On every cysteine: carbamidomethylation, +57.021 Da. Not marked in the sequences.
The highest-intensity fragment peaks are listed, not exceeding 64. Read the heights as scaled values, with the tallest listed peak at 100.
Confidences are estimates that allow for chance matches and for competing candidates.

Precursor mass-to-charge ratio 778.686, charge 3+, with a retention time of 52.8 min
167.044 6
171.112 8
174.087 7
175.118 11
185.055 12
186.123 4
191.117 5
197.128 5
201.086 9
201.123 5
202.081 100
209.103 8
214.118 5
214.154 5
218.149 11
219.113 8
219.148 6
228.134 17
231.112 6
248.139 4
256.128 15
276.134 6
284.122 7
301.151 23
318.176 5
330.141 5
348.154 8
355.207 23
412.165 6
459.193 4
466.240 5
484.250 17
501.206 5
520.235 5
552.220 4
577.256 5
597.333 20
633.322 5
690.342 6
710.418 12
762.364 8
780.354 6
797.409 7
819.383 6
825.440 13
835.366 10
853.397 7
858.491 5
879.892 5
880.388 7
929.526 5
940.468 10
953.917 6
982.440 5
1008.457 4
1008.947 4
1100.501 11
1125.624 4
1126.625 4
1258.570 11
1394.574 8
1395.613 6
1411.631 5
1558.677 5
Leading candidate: SNVQFAEFH[Oxidation]GTCDDILEHAK (70%)
Assigned peaks: 174.087 a2, 185.055 b2-NH3, 186.123 internal-NV-CO, 191.117 internal-FA-CO, 201.086 internal-AE, 201.123 y2-NH3, 202.081 b2, 209.103 internal-HA, 214.118 internal-NV, 218.149 y2, 219.113 internal-FA, 228.134 internal-VQ, 248.139 internal-QF-CO, 276.134 internal-QF, 284.122 b3-NH3, 301.151 b3, 330.141 internal-FAE-H2O, 348.154 internal-FAE, 355.207 y3, 459.193 internal-FH[Oxidation]GT, 466.240 y4-H2O, 484.250 y4, 501.206 internal-AEFH[Oxidation], 597.333 y5, 710.418 y6, 825.440 y7, 835.366 y14-H2O(2+), 879.892 y15(2+), 880.388 y15(2+) M+1, 940.468 y8, 1008.947 y17-NH3(2+), 1100.501 y9, 1258.570 y11, 1394.574 b12, 1411.631 y12, 1558.677 y13

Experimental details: The sample originates from Phaeodactylum tricornutum. Experimental condition: material: cells. Protease used: trypsin. The peptides were measured on Q Exactive Plus.